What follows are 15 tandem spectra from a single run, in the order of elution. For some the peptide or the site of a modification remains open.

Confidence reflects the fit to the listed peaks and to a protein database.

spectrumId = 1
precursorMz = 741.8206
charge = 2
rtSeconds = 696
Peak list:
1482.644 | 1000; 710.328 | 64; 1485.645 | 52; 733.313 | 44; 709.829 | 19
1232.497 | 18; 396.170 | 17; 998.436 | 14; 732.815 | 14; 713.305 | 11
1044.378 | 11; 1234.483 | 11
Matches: {"HIM(diox)GQNVADYM(ox)R": 0.40}
Fragment annotation: 1232.497: y10; 713.305: b6; 998.436: b9 +VAD; 396.170: b3-H2O; 709.829: parent-CH4SO²⁺; 732.815: parent-H2O²⁺; 733.313: parent-NH3²⁺; 1482.644: parent

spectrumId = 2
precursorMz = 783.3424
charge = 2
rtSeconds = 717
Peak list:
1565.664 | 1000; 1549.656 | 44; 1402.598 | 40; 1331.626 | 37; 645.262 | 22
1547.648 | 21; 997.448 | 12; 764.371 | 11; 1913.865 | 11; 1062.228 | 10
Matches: {"YLM(diox)EEDEDAYKK": 0.40}
Fragment annotation: 997.448: y8; 645.262: y10²⁺ +M(diox)E; 1402.598: y11 +L; 1565.664: parent

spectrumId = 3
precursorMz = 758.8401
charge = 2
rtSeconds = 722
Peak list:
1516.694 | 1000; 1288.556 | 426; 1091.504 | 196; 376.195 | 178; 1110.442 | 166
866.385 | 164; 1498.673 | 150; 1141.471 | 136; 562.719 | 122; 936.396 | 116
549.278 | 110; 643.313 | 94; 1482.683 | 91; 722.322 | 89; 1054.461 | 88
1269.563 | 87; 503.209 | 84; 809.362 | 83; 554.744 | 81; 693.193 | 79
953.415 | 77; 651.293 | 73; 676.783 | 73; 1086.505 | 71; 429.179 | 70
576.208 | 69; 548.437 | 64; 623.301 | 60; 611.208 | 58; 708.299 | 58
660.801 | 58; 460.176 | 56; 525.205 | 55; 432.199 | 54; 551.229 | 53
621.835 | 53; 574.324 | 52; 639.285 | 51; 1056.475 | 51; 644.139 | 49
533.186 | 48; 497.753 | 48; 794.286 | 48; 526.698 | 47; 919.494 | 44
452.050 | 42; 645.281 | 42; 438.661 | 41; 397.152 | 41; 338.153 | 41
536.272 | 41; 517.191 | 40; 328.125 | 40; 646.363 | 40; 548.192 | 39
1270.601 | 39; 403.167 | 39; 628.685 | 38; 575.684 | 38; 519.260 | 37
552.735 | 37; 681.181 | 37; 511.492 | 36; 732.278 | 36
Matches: {"VEFSTSGSSNTDTGK": 0.90}
Monoisotopic mass: 1515.6689 Da
Cleavages seen: 6 of 14
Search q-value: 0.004
Source protein: Non-selective voltage-gated ion channel VDAC2 (VDAC2, P45880)
Residues whose order the peaks leave open: V1-E2, F3-S4, S9-K15
Fragment annotation: 722.322: y7; 809.362: y8 +S; 866.385: y9 +G; 953.415: y10 +S; 1054.461: y11 +T; 1288.556: y13 +FS; 651.293: b6; 936.396: y10-NH3; 623.301: a6

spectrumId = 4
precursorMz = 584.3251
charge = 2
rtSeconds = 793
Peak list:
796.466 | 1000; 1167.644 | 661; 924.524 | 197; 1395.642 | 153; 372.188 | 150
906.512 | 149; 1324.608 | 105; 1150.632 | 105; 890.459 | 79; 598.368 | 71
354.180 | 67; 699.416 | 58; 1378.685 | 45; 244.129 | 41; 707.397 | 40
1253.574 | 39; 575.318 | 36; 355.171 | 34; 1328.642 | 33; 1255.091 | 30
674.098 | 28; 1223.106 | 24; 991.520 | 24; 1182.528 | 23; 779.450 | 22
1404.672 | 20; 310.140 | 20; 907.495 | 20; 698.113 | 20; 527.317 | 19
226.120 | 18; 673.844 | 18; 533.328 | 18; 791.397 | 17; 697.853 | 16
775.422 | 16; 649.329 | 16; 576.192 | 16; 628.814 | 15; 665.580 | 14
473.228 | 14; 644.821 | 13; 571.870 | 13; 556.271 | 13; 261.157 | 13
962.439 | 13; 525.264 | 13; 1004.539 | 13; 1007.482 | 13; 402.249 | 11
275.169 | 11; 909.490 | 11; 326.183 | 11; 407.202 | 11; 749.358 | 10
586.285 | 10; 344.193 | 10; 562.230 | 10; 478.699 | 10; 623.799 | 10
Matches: {"N(deam)KQPTPVNIR": 0.90}
Monoisotopic mass: 1166.6408 Da
Cleavages seen: 5 of 9
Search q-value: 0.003
Source protein: Chromatin target of PRMT1 protein (CHTOP, Q9Y3Y2)
Residues whose order the peaks leave open: N1-K2, P6-V7, N8-R10
Fragment annotation: 402.249: y3 +NIR; 598.368: y5 +PV; 699.416: y6 +T; 796.466: y7 +P; 924.524: y8 +Q; 244.129: b2 +N(deam)K; 372.188: b3 +Q; 906.512: y8-H2O; 907.495: y8-NH3; 226.120: b2-H2O; 354.180: b3-H2O; 649.329: b6-H2O; 344.193: a3; 575.318: parent-H2O²⁺; 1167.644: parent

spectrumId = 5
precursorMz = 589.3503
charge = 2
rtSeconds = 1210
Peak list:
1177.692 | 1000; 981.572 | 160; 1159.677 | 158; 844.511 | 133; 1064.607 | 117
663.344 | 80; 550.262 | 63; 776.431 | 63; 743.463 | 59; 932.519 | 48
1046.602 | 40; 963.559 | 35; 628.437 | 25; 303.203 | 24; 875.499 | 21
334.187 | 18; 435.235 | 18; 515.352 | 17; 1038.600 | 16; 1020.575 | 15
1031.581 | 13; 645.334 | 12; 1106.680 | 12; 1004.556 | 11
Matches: {"(+26)-LGHTDILVGVK": 0.55}
Fragment annotation: 303.203: y3 +GVK; 515.352: y5 +LV; 628.437: y6 +I; 743.463: y7 +D; 844.511: y8 +T; 981.572: y9 +H; 1038.600: y10 +G; 334.187: b3 +(+26)-LGH; 435.235: b4 +T; 550.262: b5 +D; 663.344: b6 +I; 776.431: b7 +L; 875.499: b8 +V; 932.519: b9 +G; 1031.581: b10 +V; 963.559: y9-H2O; 1020.575: y10-H2O; 645.334: b6-H2O; 1177.692: parent

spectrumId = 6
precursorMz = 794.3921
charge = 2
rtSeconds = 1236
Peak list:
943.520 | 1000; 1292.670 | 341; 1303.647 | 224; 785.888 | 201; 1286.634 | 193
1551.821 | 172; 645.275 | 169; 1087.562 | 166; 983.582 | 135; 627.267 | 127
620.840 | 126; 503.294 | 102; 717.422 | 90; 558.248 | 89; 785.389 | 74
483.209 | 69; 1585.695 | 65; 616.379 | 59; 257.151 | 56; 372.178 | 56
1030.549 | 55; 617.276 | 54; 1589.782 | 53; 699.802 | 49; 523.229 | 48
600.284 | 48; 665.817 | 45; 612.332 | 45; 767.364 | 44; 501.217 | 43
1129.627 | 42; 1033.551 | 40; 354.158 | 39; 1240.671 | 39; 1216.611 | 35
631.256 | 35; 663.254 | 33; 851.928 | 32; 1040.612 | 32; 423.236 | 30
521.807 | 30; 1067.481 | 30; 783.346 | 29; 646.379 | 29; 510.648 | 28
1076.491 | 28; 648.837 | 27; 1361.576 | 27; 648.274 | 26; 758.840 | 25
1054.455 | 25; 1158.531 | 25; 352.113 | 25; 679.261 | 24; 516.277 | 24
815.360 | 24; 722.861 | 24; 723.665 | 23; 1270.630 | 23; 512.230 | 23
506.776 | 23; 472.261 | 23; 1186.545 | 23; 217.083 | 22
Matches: {"(ac)-LESEGSPETLTNLR": 0.85}
Monoisotopic mass: 1586.7788 Da
Cleavages seen: 9 of 13
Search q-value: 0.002
Source protein: Very-long-chain (3R)-3-hydroxyacyl-CoA dehydratase 3 (HACD3, Q9P035)
Residues whose order the peaks leave open: L1-E2, P7-E8, N12-R14
Fragment annotation: 503.294: y4; 616.379: y5 +L; 717.422: y6 +T; 943.520: y8 +PE; 472.261: y8²⁺; 1030.549: y9 +S; 1087.562: y10 +G; 1216.611: y11 +E; 1303.647: y12 +S; 372.178: b3 +(ac)-LES; 501.217: b4 +E; 558.248: b5 +G; 645.275: b6 +S; 1186.545: b11; 506.776: y9-H2O²⁺; 1286.634: y12-NH3; 483.209: b4-H2O; 627.267: b6-H2O; 1067.481: b10-H2O; 257.151: a2; 617.276: a6; 785.389: parent-H2O²⁺; 785.888: parent-NH3²⁺; 217.083: ES internal

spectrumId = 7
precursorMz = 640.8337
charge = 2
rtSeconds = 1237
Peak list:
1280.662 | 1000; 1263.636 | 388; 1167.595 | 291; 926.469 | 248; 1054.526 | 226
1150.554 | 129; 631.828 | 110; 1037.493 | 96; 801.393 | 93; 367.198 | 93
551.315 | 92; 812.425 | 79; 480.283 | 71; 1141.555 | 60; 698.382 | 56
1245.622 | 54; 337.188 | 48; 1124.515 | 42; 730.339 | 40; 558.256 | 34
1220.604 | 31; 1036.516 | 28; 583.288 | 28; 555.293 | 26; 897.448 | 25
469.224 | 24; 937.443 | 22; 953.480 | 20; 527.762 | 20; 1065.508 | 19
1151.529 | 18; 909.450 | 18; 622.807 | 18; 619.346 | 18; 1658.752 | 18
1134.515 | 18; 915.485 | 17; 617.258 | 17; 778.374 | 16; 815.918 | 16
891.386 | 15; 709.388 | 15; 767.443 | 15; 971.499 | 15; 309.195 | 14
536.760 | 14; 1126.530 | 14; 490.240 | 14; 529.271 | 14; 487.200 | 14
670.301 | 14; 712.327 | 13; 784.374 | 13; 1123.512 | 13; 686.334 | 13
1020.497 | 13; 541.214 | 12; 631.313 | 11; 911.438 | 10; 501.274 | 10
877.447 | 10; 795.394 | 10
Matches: {"(+26)-LSQNNFALGYK": 0.85}
Monoisotopic mass: 1279.6561 Da
Cleavages seen: 9 of 10
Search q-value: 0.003
Source protein: Non-selective voltage-gated ion channel VDAC3 (VDAC3, Q9Y277)
Residues whose order the peaks leave open: Y10-K11
Fragment annotation: 367.198: y3 +GYK; 480.283: y4 +L; 551.315: y5 +A; 698.382: y6 +F; 812.425: y7 +N; 926.469: y8 +N; 1054.526: y9 +Q; 527.762: y9²⁺; 1141.555: y10 +S; 583.288: b5; 730.339: b6 +F; 801.393: b7 +A; 971.499: b9 +LG; 795.394: y7-NH3; 909.450: y8-NH3; 1037.493: y9-NH3; 1124.515: y10-NH3; 337.188: b3-H2O; 712.327: b6-H2O; 784.374: b7-NH3; 897.448: b8-NH3; 953.480: b9-H2O; 631.828: parent-H2O²⁺; 1280.662: parent

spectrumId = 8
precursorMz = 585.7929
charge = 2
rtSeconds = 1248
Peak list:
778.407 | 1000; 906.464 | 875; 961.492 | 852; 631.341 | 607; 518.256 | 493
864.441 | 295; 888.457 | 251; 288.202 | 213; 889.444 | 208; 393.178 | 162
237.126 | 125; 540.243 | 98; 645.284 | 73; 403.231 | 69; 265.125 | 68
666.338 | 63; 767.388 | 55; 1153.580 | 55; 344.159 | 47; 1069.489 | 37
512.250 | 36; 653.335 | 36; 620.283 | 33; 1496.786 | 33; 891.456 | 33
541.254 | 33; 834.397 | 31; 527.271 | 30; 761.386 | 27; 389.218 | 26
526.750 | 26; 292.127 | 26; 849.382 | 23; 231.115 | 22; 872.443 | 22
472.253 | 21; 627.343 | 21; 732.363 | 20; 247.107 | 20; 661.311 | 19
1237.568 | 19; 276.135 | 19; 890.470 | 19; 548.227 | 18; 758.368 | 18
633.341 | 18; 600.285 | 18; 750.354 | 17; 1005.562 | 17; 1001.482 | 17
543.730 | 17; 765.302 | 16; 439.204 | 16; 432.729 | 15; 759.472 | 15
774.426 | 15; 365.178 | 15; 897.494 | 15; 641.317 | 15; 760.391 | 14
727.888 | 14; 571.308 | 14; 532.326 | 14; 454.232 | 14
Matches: {"TYQFLN(deam)DIR": 0.99}
Monoisotopic mass: 1169.5717 Da
Cleavages seen: 6 of 8
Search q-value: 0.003
Source protein: Ribosomal RNA processing protein 36 homolog (RRP36, Q96EU6)
Residues whose order the peaks leave open: T1-Y2, I8-R9
Fragment annotation: 288.202: y2 +IR; 403.231: y3 +D; 518.256: y4 +N(deam); 631.341: y5 +L; 778.407: y6 +F; 906.464: y7 +Q; 393.178: b3 +TYQ; 540.243: b4 +F; 653.335: b5 +L; 760.391: y6-H2O; 761.386: y6-NH3; 888.457: y7-H2O; 889.444: y7-NH3; 526.750: y8-NH3²⁺; 247.107: b2-H2O; 750.354: b6-H2O; 237.126: a2; 365.178: a3; 512.250: a4; 276.135: QF internal; 292.127: YQ internal; 389.218: QFL internal

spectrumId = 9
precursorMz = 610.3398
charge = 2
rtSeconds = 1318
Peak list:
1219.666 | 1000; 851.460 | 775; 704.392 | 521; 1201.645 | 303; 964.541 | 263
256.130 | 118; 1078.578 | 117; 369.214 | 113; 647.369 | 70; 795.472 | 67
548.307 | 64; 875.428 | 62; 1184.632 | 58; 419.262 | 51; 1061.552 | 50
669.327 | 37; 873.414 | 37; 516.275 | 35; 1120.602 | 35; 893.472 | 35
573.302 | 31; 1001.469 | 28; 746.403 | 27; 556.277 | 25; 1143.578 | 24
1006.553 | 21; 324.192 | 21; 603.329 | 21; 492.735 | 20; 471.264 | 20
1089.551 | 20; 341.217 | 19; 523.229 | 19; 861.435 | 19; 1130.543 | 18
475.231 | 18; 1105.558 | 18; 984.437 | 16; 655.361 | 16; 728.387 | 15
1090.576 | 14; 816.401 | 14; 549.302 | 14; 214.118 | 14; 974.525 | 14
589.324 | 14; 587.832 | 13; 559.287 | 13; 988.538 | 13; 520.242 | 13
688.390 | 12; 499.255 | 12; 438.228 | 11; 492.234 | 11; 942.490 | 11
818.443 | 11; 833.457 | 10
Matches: {"(ac)-VNIFGVESGKK": 0.75}
Fragment annotation: 419.262: y4; 548.307: y5 +E; 647.369: y6 +V; 324.192: y6²⁺; 704.392: y7 +G; 851.460: y8 +F; 964.541: y9 +I; 1078.578: y10 +N; 256.130: b2 +(ac)-VN; 369.214: b3 +I; 516.275: b4 +F; 573.302: b5 +G; 833.457: y8-H2O; 1061.552: y10-NH3; 499.255: b4-NH3; 556.277: b5-NH3; 341.217: a3; 1219.666: parent

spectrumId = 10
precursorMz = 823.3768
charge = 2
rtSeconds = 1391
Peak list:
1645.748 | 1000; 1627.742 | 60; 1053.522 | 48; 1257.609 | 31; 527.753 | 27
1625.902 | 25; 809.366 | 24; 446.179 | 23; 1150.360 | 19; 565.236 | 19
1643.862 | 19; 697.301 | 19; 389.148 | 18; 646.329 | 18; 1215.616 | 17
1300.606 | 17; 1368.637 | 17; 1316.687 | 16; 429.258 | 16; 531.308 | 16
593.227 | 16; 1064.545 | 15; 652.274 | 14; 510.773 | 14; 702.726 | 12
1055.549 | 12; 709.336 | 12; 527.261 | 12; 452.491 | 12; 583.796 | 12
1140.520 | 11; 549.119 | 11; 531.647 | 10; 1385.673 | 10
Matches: {"(+26)-SM(ox)QGFPFYDKPMR": 0.40}
Fragment annotation: 531.308: y4; 646.329: y5 +D; 1053.522: y8 +PFY; 527.261: y8²⁺; 1257.609: y10 +GF; 1385.673: y11 +Q; 389.148: b3 +(+26)-SM(ox)Q; 446.179: b4 +G; 593.227: b5 +F; 1368.637: y11-NH3; 1645.748: parent

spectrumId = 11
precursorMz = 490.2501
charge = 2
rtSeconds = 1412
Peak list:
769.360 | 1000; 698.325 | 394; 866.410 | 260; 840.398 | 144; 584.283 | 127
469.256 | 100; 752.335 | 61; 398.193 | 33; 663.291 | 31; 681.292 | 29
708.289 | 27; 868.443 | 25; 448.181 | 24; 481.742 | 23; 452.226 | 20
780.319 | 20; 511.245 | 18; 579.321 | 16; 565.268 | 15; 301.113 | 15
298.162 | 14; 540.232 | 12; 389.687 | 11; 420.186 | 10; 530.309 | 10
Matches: {"(+26)-LAANDFFR": 0.85}
Monoisotopic mass: 978.4923 Da
Cleavages seen: 5 of 7
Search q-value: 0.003
Residues whose order the peaks leave open: F6-R8
Fragment annotation: 469.256: y3 +FFR; 584.283: y4 +D; 698.325: y5 +N; 769.360: y6 +A; 840.398: y7 +A; 511.245: b5; 452.226: y3-NH3; 681.292: y5-NH3; 752.335: y6-NH3; 481.742: parent-NH3²⁺; 301.113: AND internal; 448.181: ANDF internal

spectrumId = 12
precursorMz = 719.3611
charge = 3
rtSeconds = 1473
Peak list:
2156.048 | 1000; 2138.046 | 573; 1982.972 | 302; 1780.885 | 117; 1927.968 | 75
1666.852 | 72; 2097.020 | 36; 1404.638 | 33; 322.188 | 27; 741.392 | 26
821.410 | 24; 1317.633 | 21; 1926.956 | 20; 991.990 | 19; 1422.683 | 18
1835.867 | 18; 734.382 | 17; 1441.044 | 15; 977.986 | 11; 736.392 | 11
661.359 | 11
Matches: {"(ac)-WFNGQPIHAELSPVTDFR": 0.40}
Fragment annotation: 322.188: y2 +FR; 734.382: y6; 821.410: y7 +S; 741.392: y13²⁺; 1666.852: y15 +GQ; 1780.885: y16 +N; 1927.968: y17 +F; 1422.683: b12; 1317.633: b11-H2O; 2156.048: parent

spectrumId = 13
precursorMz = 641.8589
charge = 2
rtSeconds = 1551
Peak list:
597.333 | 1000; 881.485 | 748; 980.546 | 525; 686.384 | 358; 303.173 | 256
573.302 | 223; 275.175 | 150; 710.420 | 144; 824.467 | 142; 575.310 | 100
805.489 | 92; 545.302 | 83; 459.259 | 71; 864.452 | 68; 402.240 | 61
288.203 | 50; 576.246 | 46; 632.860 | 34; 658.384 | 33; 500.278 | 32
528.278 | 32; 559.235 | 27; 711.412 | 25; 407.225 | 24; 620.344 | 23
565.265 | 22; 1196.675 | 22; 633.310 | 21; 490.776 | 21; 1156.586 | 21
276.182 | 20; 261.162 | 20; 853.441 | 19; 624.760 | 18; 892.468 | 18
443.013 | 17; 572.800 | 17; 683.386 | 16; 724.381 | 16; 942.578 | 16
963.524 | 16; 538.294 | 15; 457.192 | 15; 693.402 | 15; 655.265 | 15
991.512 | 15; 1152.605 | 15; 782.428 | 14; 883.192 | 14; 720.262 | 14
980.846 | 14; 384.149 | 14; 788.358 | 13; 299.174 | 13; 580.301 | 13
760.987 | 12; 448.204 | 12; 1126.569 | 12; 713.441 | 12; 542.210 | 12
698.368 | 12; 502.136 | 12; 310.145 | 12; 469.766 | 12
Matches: {"(+26)-IYVGNLPPDIR": 0.85}
Monoisotopic mass: 1281.7081 Da
Cleavages seen: 7 of 10
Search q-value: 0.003
Source protein: Serine/arginine-rich splicing factor 1 (SRSF1, Q07955)
Residues whose order the peaks leave open: I1-Y2, P8-D9, I10-R11
Fragment annotation: 288.203: y2 +IR; 500.278: y4 +PD; 597.333: y5 +P; 299.174: y5²⁺; 710.420: y6 +L; 824.467: y7 +N; 881.485: y8 +G; 980.546: y9 +V; 490.776: y9²⁺; 303.173: b2 +(+26)-IY; 402.240: b3 +V; 459.259: b4 +G; 573.302: b5 +N; 686.384: b6 +L; 580.301: y5-NH3; 693.402: y6-NH3; 864.452: y8-NH3; 963.524: y9-NH3; 1126.569: y10-NH3; 275.175: a2; 632.860: parent-H2O²⁺

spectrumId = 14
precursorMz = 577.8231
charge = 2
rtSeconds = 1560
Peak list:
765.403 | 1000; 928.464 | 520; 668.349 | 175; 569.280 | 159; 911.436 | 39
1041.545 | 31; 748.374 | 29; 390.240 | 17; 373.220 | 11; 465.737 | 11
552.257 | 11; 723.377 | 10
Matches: {"LIYPVGFW(kyn)R": 0.85}
Monoisotopic mass: 1153.6284 Da
Cleavages seen: 5 of 8
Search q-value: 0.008
Source protein: Endonuclease III-like protein 1 (NTHL1, P78549)
Residues whose order the peaks leave open: G6-R9
Fragment annotation: 569.280: y4; 668.349: y5 +V; 765.403: y6 +P; 928.464: y7 +Y; 1041.545: y8 +I; 390.240: b3 +LIY; 552.257: y4-NH3; 748.374: y6-NH3; 911.436: y7-NH3

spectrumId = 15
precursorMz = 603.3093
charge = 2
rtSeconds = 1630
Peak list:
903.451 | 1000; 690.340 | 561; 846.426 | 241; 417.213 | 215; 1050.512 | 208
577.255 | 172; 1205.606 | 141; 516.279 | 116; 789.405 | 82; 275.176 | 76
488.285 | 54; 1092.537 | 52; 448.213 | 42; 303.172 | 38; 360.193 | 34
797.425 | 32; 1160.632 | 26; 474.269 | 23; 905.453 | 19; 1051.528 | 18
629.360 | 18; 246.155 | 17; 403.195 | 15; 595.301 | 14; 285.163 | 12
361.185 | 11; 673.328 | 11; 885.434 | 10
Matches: {"(ac)-IFGGVLESDAR": 0.85}
Monoisotopic mass: 1204.6088 Da
Cleavages seen: 9 of 10
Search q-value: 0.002
Source protein: HCLS1-associated protein X-1 (HAX1, O00165)
Residues whose order the peaks leave open: A10-R11
Fragment annotation: 246.155: y2 +AR; 361.185: y3 +D; 448.213: y4 +S; 577.255: y5 +E; 690.340: y6 +L; 789.405: y7 +V; 846.426: y8 +G; 903.451: y9 +G; 1050.512: y10 +F; 303.172: b2 +(ac)-IF; 360.193: b3 +G; 417.213: b4 +G; 516.279: b5 +V; 629.360: b6 +L; 885.434: y9-H2O; 285.163: b2-H2O; 275.176: a2; 488.285: a5; 1205.606: parent

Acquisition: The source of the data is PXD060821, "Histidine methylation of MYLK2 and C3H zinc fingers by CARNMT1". The study covers Caenorhabditis elegans and Homo sapiens. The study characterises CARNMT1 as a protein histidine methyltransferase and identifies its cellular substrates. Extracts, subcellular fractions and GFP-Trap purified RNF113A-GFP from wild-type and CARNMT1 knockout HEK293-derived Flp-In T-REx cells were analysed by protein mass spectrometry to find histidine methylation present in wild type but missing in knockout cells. The sample: strain: Flp-In T-REx 293 (HEK293-derived). Protein cleavage by trypsin. The mass spectrometer used for acquisition was timsTOF Pro.